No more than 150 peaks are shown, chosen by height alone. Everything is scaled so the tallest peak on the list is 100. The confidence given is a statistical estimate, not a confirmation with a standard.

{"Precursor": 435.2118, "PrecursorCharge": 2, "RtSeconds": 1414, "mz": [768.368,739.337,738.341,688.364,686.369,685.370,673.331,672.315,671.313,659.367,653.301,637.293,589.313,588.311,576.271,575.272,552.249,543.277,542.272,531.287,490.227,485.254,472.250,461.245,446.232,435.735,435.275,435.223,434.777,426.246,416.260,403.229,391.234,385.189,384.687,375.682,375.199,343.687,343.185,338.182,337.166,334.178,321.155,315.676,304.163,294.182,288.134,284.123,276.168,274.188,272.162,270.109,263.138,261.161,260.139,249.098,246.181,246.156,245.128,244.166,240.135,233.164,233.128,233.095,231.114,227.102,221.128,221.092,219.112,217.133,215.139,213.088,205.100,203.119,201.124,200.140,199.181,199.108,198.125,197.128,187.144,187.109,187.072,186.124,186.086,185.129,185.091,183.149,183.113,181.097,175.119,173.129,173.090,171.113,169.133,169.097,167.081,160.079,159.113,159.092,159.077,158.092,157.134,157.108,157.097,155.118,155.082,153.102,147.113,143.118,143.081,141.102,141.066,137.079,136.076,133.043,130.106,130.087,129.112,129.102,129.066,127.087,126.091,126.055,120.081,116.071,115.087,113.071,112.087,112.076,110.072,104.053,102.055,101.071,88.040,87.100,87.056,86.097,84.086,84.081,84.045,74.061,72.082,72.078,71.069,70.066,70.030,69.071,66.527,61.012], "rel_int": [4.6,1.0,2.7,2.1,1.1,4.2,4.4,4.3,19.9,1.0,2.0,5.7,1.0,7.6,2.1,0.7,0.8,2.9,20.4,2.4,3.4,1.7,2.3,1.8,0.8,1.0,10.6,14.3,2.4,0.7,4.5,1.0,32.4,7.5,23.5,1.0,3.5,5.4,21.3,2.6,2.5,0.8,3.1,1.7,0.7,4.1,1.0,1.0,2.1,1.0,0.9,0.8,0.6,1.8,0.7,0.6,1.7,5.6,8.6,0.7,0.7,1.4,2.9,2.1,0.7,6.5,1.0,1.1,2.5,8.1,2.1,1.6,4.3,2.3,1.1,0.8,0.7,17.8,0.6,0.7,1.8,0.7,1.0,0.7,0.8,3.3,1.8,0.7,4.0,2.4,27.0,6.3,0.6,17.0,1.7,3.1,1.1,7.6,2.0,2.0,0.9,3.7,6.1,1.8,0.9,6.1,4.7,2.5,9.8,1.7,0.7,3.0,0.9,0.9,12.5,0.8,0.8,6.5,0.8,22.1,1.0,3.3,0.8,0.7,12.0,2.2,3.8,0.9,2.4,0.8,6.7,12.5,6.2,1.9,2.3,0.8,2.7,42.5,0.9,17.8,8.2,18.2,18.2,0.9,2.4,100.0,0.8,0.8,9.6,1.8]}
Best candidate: TPEGFYR, near certain
Chemical formula: C40H56N10O12
Theoretical neutral mass: 868.4079 Da
Share of listed intensity explained: 43%
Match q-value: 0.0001
Source protein: Isocitrate lyase (aceA, Q1CYF7)
Position in protein: 254-260
Taxon: Myxococcus xanthus
Order not shown by the fragments: none
What each peak is:
175.119	y1
338.182	y2
485.254	y3
542.272	y4
671.313	y5
768.368	y6
384.687	y6^2
199.108	b2
157.108	y1-H2O
158.092	y1-NH3
321.155	y2-NH3
653.301	y5-H2O
375.682	y6-H2O^2
181.097	b2-H2O
74.061	a1
171.113	a2
159.077	internal EG-CO
187.072	internal EG
227.102	internal PE
284.123	internal PEG
70.066	immonium P
84.045	immonium E-H2O
102.055	immonium E
112.087	immonium R-NH3
120.081	immonium F
136.076	immonium Y
71.069	immonium P isotope
137.079	immonium Y isotope
385.189	y6^2 isotope
543.277	y4 isotope
672.315	y5 isotope

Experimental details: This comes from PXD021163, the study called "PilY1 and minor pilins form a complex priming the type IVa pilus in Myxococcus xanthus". Sample species: Myxococcus xanthus DK 1622. Conditions of this sample: strain: DK1622 derivative. Proteins were subjected to digestion with trypsin. MS used: Q Exactive.